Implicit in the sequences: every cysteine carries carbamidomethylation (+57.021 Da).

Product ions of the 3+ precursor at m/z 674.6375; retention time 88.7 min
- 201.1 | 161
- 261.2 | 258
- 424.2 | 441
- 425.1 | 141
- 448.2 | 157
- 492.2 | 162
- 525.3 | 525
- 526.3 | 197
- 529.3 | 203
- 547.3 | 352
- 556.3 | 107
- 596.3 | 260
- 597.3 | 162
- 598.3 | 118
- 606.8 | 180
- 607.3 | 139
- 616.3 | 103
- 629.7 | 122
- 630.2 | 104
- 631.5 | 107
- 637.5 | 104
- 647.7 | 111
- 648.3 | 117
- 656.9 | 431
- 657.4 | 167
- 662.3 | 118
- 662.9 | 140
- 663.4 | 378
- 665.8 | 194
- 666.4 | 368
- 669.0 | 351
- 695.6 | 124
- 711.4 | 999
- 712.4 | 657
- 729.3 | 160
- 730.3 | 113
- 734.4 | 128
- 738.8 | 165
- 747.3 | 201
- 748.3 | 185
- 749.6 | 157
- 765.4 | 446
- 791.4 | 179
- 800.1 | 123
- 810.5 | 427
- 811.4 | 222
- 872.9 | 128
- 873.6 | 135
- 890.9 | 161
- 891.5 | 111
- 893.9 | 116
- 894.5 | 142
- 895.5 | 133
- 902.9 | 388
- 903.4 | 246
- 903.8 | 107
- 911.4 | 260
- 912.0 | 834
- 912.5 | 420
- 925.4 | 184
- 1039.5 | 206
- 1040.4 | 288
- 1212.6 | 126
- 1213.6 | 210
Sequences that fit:
  TVSSTASMFANDVDATYNK | 0.99
Modified residues: none
Molecular formula: C85H132N22O33S
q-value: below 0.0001
Species: Prymnesium parvum
Residues whose order the peaks leave open: T1-V2, S3-A6, S7-M8, N18-K19
What each peak is:
- 201.1 | 161 (b2+)
- 261.2 | 258 (y2+)
- 424.2 | 441 (y3+)
- 425.1 | 141 (y3+ M+1)
- 448.2 | 157 (unknown)
- 492.2 | 162 (b10++)
- 525.3 | 525 (y4+)
- 526.3 | 197 (y4+ M+1)
- 529.3 | 203 (b6-H2O+)
- 547.3 | 352 (b6+)
- 556.3 | 107 (unknown)
- 596.3 | 260 (y5+)
- 597.3 | 162 (unknown)
- 598.3 | 118 (unknown)
- 606.8 | 180 (b12++)
- 607.3 | 139 (unknown)
- 616.3 | 103 (b7-H2O+)
- 629.7 | 122 (unknown)
- 630.2 | 104 (unknown)
- 631.5 | 107 (unknown)
- 637.5 | 104 (unknown)
- 647.7 | 111 (unknown)
- 648.3 | 117 (unknown)
- 656.9 | 431 (unknown)
- 657.4 | 167 (unknown)
- 662.3 | 118 (unknown)
- 662.9 | 140 (unknown)
- 663.4 | 378 (unknown)
- 665.8 | 194 (unknown)
- 666.4 | 368 (unknown)
- 669.0 | 351 (precursor-H2O+++)
- 695.6 | 124 (unknown)
- 711.4 | 999 (y6+)
- 712.4 | 657 (unknown)
- 729.3 | 160 (unknown)
- 730.3 | 113 (unknown)
- 734.4 | 128 (unknown)
- 738.8 | 165 (unknown)
- 747.3 | 201 (b8-H2O+)
- 748.3 | 185 (unknown)
- 749.6 | 157 (b15++)
- 765.4 | 446 (b8+)
- 791.4 | 179 (unknown)
- 800.1 | 123 (b16++)
- 810.5 | 427 (y7+)
- 811.4 | 222 (y7+ M+1)
- 872.9 | 128 (unknown)
- 873.6 | 135 (unknown)
- 890.9 | 161 (unknown)
- 891.5 | 111 (unknown)
- 893.9 | 116 (unknown)
- 894.5 | 142 (unknown)
- 895.5 | 133 (unknown)
- 902.9 | 388 (unknown)
- 903.4 | 246 (unknown)
- 903.8 | 107 (unknown)
- 911.4 | 260 (y17++)
- 912.0 | 834 (unknown)
- 912.5 | 420 (b9+)
- 925.4 | 184 (y8+)
- 1039.5 | 206 (y9+)
- 1040.4 | 288 (unknown)
- 1212.6 | 126 (b12+)
- 1213.6 | 210 (unknown)

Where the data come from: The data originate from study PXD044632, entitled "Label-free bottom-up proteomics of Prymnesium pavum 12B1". Species sampled: Prymnesium parvum. Experimental condition: strain: 12B1; material: lyophilized cell pellet; extract: tryptic peptides (urea/SDS lysate). Digestion protease: trypsin. Instrument: Orbitrap Fusion (fragmentation by CID). Fragments were measured at unit resolution, so match them within 0.5 m/z.